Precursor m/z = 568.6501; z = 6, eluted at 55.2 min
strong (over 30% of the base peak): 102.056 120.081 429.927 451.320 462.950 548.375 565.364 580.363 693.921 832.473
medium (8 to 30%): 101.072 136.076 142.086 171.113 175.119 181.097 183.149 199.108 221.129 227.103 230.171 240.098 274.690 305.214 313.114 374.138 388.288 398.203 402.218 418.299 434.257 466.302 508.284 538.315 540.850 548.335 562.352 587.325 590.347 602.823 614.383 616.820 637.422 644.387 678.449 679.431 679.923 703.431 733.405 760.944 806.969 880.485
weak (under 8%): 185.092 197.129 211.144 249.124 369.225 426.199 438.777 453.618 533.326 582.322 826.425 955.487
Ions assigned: 451.320 y1; 580.363 y2; 679.431 y3; 466.302 b3²⁺; 644.387 b6²⁺; 429.927 b6³⁺; 693.921 b7²⁺; 462.950 b7³⁺; 806.969 b9²⁺; 538.315 b9³⁺; 880.485 b10²⁺; 587.325 b10³⁺; 562.352 y2-H2O; 374.138 internal-PEM(+15.99); 102.056 immonium E; 305.214 tag ion
Putative peptide: (+304.21)-GHK(+304.21)IENVPEM(+15.99)PLVVSDSAEAVEK(+304.21)
Estimated probability: 90%
PTMs: a TMTpro tag on the N-terminus, a TMTpro tag on K3, oxidation on M10 and a TMTpro tag on K23; Elemental formula: C131[13C]21H251N31[15N]6O47S; Monoisotopic mass: 3405.8635 Da; Error: -1.9 ppm; Intensity explained: 40%; Residues the ladder does not order: G1-K3, I4-N6, P8-E9, P11-A20

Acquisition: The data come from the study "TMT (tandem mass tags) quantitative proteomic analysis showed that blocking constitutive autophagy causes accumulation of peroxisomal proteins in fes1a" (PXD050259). The sample was prepared from Arabidopsis thaliana. Sample conditions: material: seedlings; medium: MS solid medium. Proteins were proteolysed with trypsin. These are HCD spectra acquired on Q Exactive HF.